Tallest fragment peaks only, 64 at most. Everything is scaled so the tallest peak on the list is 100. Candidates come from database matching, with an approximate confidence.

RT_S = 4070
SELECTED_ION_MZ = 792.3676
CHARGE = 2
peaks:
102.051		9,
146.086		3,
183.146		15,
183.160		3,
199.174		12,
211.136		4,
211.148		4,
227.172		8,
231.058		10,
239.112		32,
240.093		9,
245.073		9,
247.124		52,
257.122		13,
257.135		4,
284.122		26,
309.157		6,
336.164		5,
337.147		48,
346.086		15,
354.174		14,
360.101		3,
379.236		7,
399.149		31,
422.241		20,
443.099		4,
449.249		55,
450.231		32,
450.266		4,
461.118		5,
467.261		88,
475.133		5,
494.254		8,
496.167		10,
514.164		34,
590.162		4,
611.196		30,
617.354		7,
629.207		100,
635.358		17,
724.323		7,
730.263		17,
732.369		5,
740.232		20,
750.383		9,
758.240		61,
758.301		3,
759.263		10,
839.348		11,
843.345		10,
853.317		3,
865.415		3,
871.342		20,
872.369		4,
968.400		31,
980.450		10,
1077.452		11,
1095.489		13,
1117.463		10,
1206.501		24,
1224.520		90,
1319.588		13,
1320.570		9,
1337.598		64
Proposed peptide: QQPLPADDDDELLD - very high
Modifications: none
Elemental formula: C66H102N16O29
Theoretical neutral mass: 1582.6999 Da
Mass error: +13.1 ppm
Share of listed intensity explained: 61%
Protein: GTP-binding nuclear protein (CHLRE_03g191050v5, A8IRX5)
Location: 210-223
Species: Chlamydomonas reinhardtii
Specificity: one end was not made by the enzyme
Fragment matches:
211.148,PL internal
239.112,b2-H2O
247.124,y2
257.122,b2
336.164,b3-H2O
337.147,b3-NH3
354.174,b3
379.236,PLPA internal
449.249,b4-H2O
450.231,b4-NH3
461.118,DDDD internal
467.261,b4
475.133,DDDE internal
617.354,b6-H2O
629.207,PADDDD internal
635.358,b6
732.369,b7-H2O
750.383,b7
865.415,b8
980.450,b9
1077.452,b10-H2O
1095.489,b10
1117.463,y10
1206.501,b11-H2O
1224.520,b11
1319.588,b12-H2O
1320.570,b12-NH3
1337.598,b12

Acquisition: Source species: Chlamydomonas reinhardtii. Digestion enzyme: trypsin. Data were collected on TripleTOF 5600.